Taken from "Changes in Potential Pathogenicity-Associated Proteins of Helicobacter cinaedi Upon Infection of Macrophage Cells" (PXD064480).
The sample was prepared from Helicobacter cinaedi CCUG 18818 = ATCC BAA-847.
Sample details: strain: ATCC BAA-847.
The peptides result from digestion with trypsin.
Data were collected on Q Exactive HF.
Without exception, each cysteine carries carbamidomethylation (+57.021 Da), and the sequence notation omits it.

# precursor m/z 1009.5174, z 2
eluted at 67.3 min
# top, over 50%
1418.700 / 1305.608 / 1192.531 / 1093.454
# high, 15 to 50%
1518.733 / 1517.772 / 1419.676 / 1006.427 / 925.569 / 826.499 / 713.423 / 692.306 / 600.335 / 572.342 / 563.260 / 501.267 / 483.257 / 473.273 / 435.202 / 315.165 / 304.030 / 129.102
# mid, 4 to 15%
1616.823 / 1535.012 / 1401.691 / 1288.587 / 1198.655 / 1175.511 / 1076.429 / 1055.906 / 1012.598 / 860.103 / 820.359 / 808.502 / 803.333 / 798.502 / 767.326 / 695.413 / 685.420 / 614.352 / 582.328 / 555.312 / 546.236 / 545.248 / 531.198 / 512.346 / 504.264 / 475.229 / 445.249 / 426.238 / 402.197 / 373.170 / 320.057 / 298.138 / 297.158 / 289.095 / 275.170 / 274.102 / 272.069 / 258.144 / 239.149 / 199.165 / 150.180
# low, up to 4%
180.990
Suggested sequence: KGESVVLLVSGEQEQCQK (0.99)
Mods: only the fixed ones | Formula: C84H144N24O31S | Calculated mass: 2017.0150 Da | Error: +2.6 ppm | Intensity explained: 83% | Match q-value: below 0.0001 | Observed mass: 2017.020 Da | Order taken from the database: K1-E3, G11-E12, Q17-K18
Marked peaks:
ion	m/z
y1-H2O+	129.10
y2-NH3+	258.14
int GES	274.10
y2+	275.17
int QC	289.10
b3-H2O+	297.16
b3-NH3+	298.14
b3+	315.17
int GESV	373.17
b4+	402.20
y3+	435.20
a5+	473.27
b5-H2O+	483.26
b5+	501.27
y4-H2O+	545.25
y4-NH3+	546.24
y4+	563.26
a6+	572.34
b6-H2O+	582.33
b6+	600.34
a7+	685.42
y5+	692.31
b7-H2O+	695.41
b7+	713.42
a8+	798.50
y6-NH3+	803.33
b8-H2O+	808.50
y6+	820.36
b8+	826.50
b9+	925.57
y8+	1006.43
b10+	1012.60
y9-NH3+	1076.43
y9+	1093.45
y10-NH3+	1175.51
y10+	1192.53
b12+	1198.66
y11-NH3+	1288.59
y11+	1305.61
y12+	1418.70
y13+	1517.77
y14+	1616.82